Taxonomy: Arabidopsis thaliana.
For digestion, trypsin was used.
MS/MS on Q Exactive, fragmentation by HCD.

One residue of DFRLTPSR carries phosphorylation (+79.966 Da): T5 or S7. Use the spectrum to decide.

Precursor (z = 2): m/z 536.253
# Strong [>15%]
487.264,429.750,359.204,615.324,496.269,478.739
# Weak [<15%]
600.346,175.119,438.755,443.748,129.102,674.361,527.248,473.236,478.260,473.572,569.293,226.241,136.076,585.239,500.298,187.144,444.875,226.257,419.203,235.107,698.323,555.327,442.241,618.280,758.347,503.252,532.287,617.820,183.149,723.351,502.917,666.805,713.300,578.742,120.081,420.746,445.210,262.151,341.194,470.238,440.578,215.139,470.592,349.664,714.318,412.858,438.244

The site is T5, that is, DFRLT[+79.9663]PSR. ion(s): y(2) at 262.151, y(3) at 359.204 and b(5) at 713.300 | fits: T5 | does not fit: S7.

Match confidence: 0.99
Fragment matches: 120.08 imm. F, 175.12 y(1), 235.11 a(2), 262.15 y(2), 341.19 y(3)-18, 359.20 y(3), 419.20 b(3), 429.75 y(7)-98^2, 442.24 y(4)-98, 478.74 y(7)^2, 487.26 prec-98^2, 527.25 prec-18^2, 532.29 b(4), 555.33 y(5)-98, 615.32 b(5)-98, 713.30 b(5)